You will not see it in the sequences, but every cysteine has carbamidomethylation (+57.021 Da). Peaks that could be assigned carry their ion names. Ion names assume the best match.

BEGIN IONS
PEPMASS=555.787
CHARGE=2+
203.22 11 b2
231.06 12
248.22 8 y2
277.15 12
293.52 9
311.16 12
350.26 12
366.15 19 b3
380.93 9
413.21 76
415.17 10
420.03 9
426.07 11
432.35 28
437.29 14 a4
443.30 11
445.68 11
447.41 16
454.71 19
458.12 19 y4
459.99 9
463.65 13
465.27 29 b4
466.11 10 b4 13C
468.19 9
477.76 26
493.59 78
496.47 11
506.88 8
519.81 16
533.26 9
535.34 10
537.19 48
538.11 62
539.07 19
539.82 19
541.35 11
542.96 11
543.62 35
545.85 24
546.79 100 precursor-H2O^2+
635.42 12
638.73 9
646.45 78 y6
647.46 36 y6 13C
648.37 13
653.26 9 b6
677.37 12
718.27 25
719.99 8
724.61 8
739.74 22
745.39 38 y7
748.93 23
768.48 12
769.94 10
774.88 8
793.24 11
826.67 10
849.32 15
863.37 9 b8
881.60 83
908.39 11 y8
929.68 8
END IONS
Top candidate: SDYVSTPLTK [0.99]
Formula: C49H79N11O18; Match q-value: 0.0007; Protein match: FAD-binding PCMH-type domain-containing protein (KP509_01G101000, A0A8T2VME2); Residues: 362-371; Species: Ceratopteris richardii; Order not fixed by the main ion series: S1-D2, S5-T6, P7-L8, T9-K10

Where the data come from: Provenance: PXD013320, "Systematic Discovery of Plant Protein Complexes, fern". Taxon: Ceratopteris richardii. Conditions of this sample: run type: fraction series; material: frond extract; extract: native extract, size exclusion chromatography. Cleavage enzyme: trypsin. The instrument used was Orbitrap Fusion. Fragment m/z values are accurate only to about 0.5.